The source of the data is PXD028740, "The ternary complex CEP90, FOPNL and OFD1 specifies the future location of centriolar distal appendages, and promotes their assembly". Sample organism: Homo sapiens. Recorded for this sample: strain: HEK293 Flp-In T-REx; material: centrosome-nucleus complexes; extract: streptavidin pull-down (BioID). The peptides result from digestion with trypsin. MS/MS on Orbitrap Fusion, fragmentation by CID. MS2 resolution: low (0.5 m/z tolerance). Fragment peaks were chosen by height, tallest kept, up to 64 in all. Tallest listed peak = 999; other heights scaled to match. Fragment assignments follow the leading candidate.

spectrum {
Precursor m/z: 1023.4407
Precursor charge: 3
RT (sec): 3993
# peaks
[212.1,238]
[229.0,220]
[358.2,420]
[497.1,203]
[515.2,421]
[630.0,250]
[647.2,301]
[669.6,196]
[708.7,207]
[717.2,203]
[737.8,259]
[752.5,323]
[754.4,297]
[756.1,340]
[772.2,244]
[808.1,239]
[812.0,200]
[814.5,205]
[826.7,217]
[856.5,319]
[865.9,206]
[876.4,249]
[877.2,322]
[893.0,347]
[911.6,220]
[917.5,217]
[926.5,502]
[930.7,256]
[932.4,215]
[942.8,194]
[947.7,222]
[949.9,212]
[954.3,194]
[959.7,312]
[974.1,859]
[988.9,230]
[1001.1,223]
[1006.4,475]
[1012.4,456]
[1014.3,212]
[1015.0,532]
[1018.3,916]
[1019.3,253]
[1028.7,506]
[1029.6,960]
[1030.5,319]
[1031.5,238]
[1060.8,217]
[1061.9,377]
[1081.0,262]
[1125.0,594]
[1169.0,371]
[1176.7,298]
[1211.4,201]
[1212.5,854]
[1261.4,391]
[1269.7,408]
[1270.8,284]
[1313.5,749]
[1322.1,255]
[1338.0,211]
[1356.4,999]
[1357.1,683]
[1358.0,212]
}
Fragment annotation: y8 932.4, y9 +P 1029.6, y19²⁺ 1081.0, y20²⁺ +S 1125.0, y25²⁺ 1356.4, y26³⁺ +E 947.7, b2 +NN 229.0, b3 +E 358.2, b6 +SSD 647.2, b12 1211.4, b22²⁺ 1176.7, b2-NH3 212.1, b17-H2O²⁺ 926.5, b5-NH3 or y9²⁺ 515.2, b7-NH3 or y6 717.2, y9 isotope 1030.5
Putative peptide: NNESSDSSSSSEDEWVEAVPSQTPDKEK
Match confidence: 90%
Mods: none
Calculated monoisotopic mass: 3067.3014 Da
Backbone bonds with an ion: 9 of 27
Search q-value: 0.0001
Stretches of unproven order: S4-D6, S10-E12, D13-V19, S21-Q22, T23-K28